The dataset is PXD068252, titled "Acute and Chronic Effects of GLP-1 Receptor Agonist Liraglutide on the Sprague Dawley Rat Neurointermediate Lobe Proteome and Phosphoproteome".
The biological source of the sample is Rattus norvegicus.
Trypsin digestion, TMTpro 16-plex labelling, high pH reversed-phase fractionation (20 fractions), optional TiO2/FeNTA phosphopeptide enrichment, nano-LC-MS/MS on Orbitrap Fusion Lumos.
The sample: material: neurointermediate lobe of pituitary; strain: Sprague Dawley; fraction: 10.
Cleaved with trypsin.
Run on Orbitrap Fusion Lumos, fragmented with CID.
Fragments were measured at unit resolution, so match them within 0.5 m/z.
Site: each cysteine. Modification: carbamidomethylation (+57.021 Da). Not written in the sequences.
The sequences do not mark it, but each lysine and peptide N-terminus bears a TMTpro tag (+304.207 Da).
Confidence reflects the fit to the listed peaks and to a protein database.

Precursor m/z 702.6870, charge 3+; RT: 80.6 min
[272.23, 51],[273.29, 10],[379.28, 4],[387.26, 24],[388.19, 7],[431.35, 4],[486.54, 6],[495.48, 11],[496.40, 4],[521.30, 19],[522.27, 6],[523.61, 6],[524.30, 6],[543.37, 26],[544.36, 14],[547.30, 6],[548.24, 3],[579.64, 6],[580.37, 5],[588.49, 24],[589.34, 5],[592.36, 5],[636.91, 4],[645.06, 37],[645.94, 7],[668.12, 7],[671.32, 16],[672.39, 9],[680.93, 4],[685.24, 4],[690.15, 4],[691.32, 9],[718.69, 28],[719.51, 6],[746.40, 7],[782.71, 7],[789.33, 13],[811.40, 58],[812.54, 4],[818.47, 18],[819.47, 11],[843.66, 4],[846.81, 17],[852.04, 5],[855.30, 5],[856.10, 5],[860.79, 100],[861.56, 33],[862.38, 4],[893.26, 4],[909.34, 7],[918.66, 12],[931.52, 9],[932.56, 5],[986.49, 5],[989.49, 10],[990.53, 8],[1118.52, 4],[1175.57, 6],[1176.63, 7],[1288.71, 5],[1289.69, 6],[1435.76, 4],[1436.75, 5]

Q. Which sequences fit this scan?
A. SEPQDQGELFQGVDPR
Posterior probability: 0.99

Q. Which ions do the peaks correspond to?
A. b13++ 860.79; y2 272.23; b9++ 645.06; b10++ 718.69; y5 543.37; b8++ 588.49; y3 387.26; b2 521.30; y7 818.47; y6 671.32; y7 iso1 819.47; b6++ 495.48; b6 989.49; y8 931.52; b6 iso1 990.53; b4 746.40; y3 iso1 388.19; b8 1175.57; b2 iso1 522.27; y8 iso1 932.56; b9 1288.71; y12++ 680.93; b10 1435.76

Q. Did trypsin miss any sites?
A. None.

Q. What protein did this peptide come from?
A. Neurosecretory protein VGF (Vgf, P20156), residues 66 to 81.

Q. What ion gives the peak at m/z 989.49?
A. The peak at m/z 989.49 comes from b6, that is, the first 6 residues (SEPQDQ), charge 1+.

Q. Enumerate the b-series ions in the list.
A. b2, b4, b6, b8, b9, b10 and b13.